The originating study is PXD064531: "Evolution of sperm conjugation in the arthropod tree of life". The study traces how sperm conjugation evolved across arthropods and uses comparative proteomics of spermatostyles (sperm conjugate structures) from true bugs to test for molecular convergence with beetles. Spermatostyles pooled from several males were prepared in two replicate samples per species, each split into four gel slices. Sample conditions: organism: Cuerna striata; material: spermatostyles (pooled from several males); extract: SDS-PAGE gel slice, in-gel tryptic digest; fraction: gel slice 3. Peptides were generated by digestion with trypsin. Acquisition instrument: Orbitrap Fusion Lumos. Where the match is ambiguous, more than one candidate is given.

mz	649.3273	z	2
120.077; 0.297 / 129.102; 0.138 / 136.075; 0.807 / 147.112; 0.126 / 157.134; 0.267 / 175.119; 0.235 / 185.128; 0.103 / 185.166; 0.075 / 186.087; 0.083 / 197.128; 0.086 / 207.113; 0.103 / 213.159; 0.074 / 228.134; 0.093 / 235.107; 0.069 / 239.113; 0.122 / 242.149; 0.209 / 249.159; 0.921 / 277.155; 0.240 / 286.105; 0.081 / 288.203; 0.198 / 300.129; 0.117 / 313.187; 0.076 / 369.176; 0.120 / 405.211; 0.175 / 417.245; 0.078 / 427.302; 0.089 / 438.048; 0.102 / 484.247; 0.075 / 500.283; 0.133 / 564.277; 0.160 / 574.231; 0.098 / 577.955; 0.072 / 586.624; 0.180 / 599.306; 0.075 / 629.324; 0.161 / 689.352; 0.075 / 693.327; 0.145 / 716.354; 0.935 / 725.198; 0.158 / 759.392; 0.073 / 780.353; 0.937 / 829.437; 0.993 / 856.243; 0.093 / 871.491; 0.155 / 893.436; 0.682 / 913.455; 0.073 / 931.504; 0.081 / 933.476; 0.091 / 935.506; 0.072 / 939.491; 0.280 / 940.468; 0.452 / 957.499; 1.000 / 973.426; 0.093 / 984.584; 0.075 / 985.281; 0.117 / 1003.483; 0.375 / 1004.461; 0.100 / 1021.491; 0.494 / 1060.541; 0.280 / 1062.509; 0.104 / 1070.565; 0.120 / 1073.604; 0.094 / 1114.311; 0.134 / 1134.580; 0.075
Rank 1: YLQLSEM(ox)EIR
ID confidence: 99%
Mods: oxidation on M7; Elemental formula: C56H92N14O19S; Monoisotopic mass: 1296.6384 Da; Error: +1.3 ppm; Bonds covered: 9 of 9; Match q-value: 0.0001; Protein: Serine/threonine-protein phosphatase (g.8105, A0A1B6GV15); Residues: 22-31; Neutral mass: 1296.640 Da; Stretches of unproven order: none
What each peak is:
120.077; 0.297 ? / 129.102; 0.138 ? / 136.075; 0.807 imm(Y) / 147.112; 0.126 ? / 157.134; 0.267 ? / 175.119; 0.235 y1 / 185.128; 0.103 ? / 185.166; 0.075 ? / 186.087; 0.083 ? / 197.128; 0.086 ? / 207.113; 0.103 ? / 213.159; 0.074 ? / 228.134; 0.093 ? / 235.107; 0.069 ? / 239.113; 0.122 ? / 242.149; 0.209 int(LQ) / 249.159; 0.921 a2 / 277.155; 0.240 b2 / 286.105; 0.081 ? / 288.203; 0.198 y2 / 300.129; 0.117 ? / 313.187; 0.076 ? / 369.176; 0.120 ? / 405.211; 0.175 b3 / 417.245; 0.078 y3 / 427.302; 0.089 ? / 438.048; 0.102 ? / 484.247; 0.075 ? / 500.283; 0.133 b4-H2O / 564.277; 0.160 y4 / 574.231; 0.098 ? / 577.955; 0.072 ? / 586.624; 0.180 ? / 599.306; 0.075 ? / 629.324; 0.161 y5-CH4SO / 689.352; 0.075 ? / 693.327; 0.145 y5 / 716.354; 0.935 b6-H2O / 725.198; 0.158 ? / 759.392; 0.073 ? / 780.353; 0.937 y6 / 829.437; 0.993 y7-CH4SO / 856.243; 0.093 ? / 871.491; 0.155 ? / 893.436; 0.682 y7 / 913.455; 0.073 ? / 931.504; 0.081 ? / 933.476; 0.091 ? / 935.506; 0.072 ? / 939.491; 0.280 ? / 940.468; 0.452 ? / 957.499; 1.000 y8-CH4SO / 973.426; 0.093 ? / 984.584; 0.075 ? / 985.281; 0.117 ? / 1003.483; 0.375 y8-H2O / 1004.461; 0.100 y8-NH3 / 1021.491; 0.494 y8 / 1060.541; 0.280 ? / 1062.509; 0.104 ? / 1070.565; 0.120 ? / 1073.604; 0.094 ? / 1114.311; 0.134 ? / 1134.580; 0.075 y9